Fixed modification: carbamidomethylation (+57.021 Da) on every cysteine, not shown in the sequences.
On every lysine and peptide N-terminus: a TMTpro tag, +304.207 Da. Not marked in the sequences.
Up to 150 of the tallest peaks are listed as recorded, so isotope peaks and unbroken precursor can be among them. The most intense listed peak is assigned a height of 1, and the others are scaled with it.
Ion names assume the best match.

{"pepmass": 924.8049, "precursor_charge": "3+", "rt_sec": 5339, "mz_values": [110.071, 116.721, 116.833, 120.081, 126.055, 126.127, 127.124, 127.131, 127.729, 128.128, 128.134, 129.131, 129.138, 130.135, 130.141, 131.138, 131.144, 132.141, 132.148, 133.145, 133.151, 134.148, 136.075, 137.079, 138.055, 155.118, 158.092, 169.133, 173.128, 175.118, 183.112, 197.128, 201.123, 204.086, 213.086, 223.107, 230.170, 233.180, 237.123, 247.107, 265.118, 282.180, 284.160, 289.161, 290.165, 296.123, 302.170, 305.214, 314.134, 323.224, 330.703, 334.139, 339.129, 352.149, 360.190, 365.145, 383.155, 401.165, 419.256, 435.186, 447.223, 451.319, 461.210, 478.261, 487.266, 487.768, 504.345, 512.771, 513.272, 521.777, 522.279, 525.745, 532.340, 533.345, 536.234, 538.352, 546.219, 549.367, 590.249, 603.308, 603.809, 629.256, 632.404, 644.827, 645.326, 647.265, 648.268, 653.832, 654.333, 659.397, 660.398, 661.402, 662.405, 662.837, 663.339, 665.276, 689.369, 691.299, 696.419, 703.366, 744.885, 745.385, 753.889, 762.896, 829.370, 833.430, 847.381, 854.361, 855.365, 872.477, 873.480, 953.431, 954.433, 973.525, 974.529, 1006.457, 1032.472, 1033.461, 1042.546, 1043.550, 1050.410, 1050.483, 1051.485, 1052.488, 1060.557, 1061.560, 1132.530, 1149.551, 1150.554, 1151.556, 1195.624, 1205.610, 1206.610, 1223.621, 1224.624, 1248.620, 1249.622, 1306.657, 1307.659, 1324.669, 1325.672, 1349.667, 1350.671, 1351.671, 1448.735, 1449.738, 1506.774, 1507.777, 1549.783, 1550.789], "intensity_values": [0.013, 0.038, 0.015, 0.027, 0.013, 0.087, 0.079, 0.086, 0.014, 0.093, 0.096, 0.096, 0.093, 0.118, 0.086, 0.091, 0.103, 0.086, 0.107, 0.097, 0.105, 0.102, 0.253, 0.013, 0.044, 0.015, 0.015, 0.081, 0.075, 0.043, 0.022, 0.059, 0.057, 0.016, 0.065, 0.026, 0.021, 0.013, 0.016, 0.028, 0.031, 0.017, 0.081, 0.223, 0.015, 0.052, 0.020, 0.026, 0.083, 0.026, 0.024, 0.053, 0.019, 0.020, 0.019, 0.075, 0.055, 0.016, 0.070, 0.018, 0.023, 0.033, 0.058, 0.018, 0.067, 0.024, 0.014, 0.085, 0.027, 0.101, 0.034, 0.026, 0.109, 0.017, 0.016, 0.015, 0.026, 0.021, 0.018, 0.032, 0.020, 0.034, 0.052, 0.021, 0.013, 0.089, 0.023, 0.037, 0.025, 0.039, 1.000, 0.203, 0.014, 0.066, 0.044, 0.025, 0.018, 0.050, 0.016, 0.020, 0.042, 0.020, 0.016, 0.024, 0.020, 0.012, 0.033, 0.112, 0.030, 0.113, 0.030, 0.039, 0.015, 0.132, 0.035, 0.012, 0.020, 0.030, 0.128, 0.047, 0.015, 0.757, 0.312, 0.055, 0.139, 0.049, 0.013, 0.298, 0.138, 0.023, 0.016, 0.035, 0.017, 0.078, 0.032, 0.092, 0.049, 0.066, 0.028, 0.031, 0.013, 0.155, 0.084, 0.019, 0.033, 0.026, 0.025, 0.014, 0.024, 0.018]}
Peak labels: 175.118 (y1), 289.161 (y3), 461.210 (y5), 590.249 (y6), 691.299 (y7), 854.361 (y8), 953.431 (y9), 1050.483 (y10), 525.745 (y10++), 1149.551 (y11), 1248.620 (y12), 1349.667 (y13), 1448.735 (y14), 1549.783 (y15), 419.256 (b1), 532.340 (b2), 660.398 (b3), 872.477 (b5), 973.525 (b6), 1060.557 (b7), 1223.621 (b8), 1324.669 (b9), 158.092 (y1-NH3), 1032.472 (y10-H2O), 1033.461 (y10-NH3), 1132.530 (y11-NH3), 1042.546 (b7-H2O), 1205.610 (b8-H2O), 1306.657 (b9-H2O), 1506.774 (b11-H2O), 504.345 (a2), 632.404 (a3), 1195.624 (a8), 169.133 (VP-CO internal), 173.128 (TV-CO internal), 183.112 (TV-H2O internal), 197.128 (VP internal), 201.123 (TV internal), 213.086 (PD internal), 237.123 (YT-CO internal), 247.107 (YT-H2O internal), 265.118 (YT internal), 284.160 (TVT-H2O internal), 296.123 (PDT-H2O internal), 302.170 (TVT internal), 314.134 (PDT internal), 334.139 (TSY-H2O internal), 352.149 (TSY internal), 360.190 (PVY internal), 401.165 (PDTS internal), 665.276 (PDTSYT internal), 136.075 (immonium Y), 305.214 (intact tag), 126.127 (reporter), 127.124 (reporter), 127.131 (reporter), 128.128 (reporter), 128.134 (reporter), 129.131 (reporter), 129.138 (reporter), 130.135 (reporter), 130.141 (reporter), 131.138 (reporter), 131.144 (reporter), 132.141 (reporter), 132.148 (reporter), 133.145 (reporter), 133.151 (reporter), 134.148 (reporter), 137.079 (immonium Y isotope), 290.165 (y3 isotope), 533.345 (b2 isotope), 661.402 (b3 isotope), 662.405 (b3 2nd isotope), 855.365 (y8 isotope), 873.480 (b5 isotope), 954.433 (y9 isotope), 974.529 (b6 isotope), 1043.550 (b7-H2O isotope), 1051.485 (y10 isotope), 1052.488 (y10 2nd isotope), 1061.560 (b7 isotope), 1150.554 (y11 isotope), 1151.556 (y11 2nd isotope), 1206.610 (b8-H2O isotope), 1224.624 (b8 isotope), 1249.622 (y12 isotope), 1307.659 (b9-H2O isotope), 1325.672 (b9 isotope), 1350.671 (y13 isotope), 1351.671 (y13 2nd isotope), 1449.738 (y14 isotope), 1507.777 (b11-H2O isotope), 1550.789 (y15 isotope)
Best candidate: NLQPDTSYTVTVVPVYTEGDGGR (prob. 99%)
Molecular formula: C115[13C]7H191N29[15N]2O42
Calculated mass: 2771.3938 Da
Intensity explained: 83%
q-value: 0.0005
Neutral mass: 2771.393 Da

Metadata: The sample was sourced from Homo sapiens. Protein digestion was performed with trypsin. Spectra from Orbitrap Exploris 480, fragmentation method HCD.